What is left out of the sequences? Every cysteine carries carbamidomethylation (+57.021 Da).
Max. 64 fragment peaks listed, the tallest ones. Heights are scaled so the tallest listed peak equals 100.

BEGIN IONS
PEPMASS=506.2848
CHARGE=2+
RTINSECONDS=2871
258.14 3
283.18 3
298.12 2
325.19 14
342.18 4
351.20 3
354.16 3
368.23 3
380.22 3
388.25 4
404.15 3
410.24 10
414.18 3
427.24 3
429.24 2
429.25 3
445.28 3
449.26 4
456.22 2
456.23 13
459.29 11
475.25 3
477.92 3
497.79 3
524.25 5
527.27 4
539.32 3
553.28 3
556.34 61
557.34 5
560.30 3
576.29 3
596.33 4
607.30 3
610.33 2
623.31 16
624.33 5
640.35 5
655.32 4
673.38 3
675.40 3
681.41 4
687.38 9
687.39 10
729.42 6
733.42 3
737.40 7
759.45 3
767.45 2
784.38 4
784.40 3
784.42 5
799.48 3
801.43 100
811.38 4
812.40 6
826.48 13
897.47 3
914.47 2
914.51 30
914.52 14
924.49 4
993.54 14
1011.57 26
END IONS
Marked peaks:
- y7, 801.43
- y5, 556.34
- y8, 914.51
- b3, 325.19
- b4, 456.23
- y4, 459.29
- int(PALQ), 410.24
- y6, 687.38
- b7, 737.40
- y3, 388.25
- y2-NH3, 258.14
- b6-NH3, 607.30
- y7-NH3, 784.40
- b5, 553.28
- y5-NH3, 539.32
- y8-NH3, 897.47
Match: PINMPALQK
Probability: 99%
Modifications: none
Molecular formula: C45H78N12O12S
Calculated mass: 1010.5583 Da
Error: -3.2 ppm
Explained intensity: 54%
From protein: Large ribosomal subunit protein bL19 (rplS, A0A3M7L7K1)
Protein positions: 75-83
Order not fixed by the main ion series: Q8-K9

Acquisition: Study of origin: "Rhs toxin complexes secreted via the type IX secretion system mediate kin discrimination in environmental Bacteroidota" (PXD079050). The biological material was derived from Chryseobacterium nematophagum. The sample: material: culture supernatant (secreted proteins); genotype: wild type; time: overnight culture; extract: TCA precipitation. Digestion was done with trypsin. Recorded on timsTOF HT.